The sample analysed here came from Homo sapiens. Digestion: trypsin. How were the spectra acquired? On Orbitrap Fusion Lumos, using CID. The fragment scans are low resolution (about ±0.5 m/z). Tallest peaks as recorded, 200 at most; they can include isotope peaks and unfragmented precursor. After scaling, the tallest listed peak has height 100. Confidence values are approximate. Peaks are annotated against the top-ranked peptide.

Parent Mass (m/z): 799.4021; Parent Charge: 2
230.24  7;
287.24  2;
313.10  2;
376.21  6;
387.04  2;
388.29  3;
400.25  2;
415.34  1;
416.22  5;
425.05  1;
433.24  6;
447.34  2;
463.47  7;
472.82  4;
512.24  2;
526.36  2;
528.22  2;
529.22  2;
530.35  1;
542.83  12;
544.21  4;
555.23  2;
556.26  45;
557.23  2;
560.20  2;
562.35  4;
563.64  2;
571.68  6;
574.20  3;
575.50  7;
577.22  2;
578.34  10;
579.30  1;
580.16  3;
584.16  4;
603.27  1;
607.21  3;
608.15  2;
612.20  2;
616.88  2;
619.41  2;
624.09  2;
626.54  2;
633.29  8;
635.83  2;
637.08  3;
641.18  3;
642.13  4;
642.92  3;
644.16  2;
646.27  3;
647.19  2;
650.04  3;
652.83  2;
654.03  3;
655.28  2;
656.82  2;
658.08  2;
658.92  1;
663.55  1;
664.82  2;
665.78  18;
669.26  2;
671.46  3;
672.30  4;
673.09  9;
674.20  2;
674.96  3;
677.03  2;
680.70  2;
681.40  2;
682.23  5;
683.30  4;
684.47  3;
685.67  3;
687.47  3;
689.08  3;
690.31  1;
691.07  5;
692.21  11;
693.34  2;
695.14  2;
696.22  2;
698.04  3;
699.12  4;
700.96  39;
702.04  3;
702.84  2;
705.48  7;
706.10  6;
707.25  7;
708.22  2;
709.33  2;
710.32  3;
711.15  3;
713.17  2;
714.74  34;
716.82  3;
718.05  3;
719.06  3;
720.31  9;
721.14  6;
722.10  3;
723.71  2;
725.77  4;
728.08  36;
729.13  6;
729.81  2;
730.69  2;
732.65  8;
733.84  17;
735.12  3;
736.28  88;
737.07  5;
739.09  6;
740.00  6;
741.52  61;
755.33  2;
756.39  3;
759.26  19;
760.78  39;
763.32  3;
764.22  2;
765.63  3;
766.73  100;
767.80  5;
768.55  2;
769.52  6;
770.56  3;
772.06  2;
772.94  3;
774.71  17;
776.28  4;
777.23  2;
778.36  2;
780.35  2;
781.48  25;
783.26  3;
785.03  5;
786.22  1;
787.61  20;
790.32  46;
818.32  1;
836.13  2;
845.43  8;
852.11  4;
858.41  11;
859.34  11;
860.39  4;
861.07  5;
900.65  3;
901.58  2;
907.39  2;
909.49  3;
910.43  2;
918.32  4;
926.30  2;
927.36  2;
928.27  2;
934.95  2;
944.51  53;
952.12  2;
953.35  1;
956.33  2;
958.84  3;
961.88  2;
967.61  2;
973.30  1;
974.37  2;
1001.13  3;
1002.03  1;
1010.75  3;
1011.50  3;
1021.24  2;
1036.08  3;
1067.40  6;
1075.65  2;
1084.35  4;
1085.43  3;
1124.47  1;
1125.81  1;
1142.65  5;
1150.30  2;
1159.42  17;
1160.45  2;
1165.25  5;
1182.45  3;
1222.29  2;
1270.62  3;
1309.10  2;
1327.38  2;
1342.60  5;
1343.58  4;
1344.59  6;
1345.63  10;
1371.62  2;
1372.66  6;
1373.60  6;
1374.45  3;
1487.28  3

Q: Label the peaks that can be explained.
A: 376.21 -> y1 +K[TMT6plex], 433.24 -> y2 +G, 562.35 -> y3 +E, 944.51 -> y6 +PRE, 542.83 -> y8-H3PO4^2, 556.26 -> b4-H3PO4, 1067.40 -> b8-H3PO4, 388.29 -> a2, 790.32 -> precursor-H2O^2, 557.23 -> b4-H3PO4 M+1

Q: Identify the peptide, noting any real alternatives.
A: [TMT6plex]-GEGT[Phospho]PREEGK[TMT6plex] [firm]

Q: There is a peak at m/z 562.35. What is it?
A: Peak at m/z 562.35, assigned y3: the last 3 residues (EGK), charge 1+.

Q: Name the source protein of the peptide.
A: Zinc finger CCCH domain-containing protein 18 (ZC3H18, Q86VM9), residues 159 to 168.

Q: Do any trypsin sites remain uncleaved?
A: Yes, 1; the enzyme did not cut after R6.